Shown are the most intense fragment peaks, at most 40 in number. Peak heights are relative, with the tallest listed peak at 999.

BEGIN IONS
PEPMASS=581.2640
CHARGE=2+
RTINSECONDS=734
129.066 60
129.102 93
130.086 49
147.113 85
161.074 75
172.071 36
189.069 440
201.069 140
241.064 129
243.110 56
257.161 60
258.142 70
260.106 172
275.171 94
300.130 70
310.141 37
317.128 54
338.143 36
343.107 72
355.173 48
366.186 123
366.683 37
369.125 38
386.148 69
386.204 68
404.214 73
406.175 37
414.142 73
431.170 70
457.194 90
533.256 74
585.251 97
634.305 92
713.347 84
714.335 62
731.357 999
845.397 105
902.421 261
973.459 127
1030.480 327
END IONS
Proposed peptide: MGAGNPTEEQK (confidence 0.99)
Modified residues: none; Molecular formula: C46H76N14O19S; Precursor error: +0.2 ppm; Intensity explained: 87%; Bonds covered: 10 of 10; Observed mass: 1160.513 Da
Labelled peaks: {"int. GA": 129.066, "y1-H2O": 129.102, "y1-NH3": 130.086, "y1": 147.113, "a2": 161.074, "int. GN": 172.071, "b2": 189.069, "int. AGN": 243.110, "y2-H2O": 257.161, "y2-NH3": 258.142, "b3": 260.106, "y2": 275.171, "int. GAGN": 300.130, "b4": 317.128, "y6^2": 366.186, "y3-H2O": 386.204, "y3": 404.214, "b5-NH3": 414.142, "b5": 431.170, "int. PTEE": 457.194, "y4": 533.256, "int. PTEEQ": 585.251, "y5": 634.305, "y6-H2O": 713.347, "y6-NH3": 714.335, "y6": 731.357, "y7": 845.397, "y8": 902.421, "y9": 973.459, "y10": 1030.480}

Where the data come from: Cleavage enzyme: trypsin. Instrument = Q Exactive HF; fragmentation = HCD.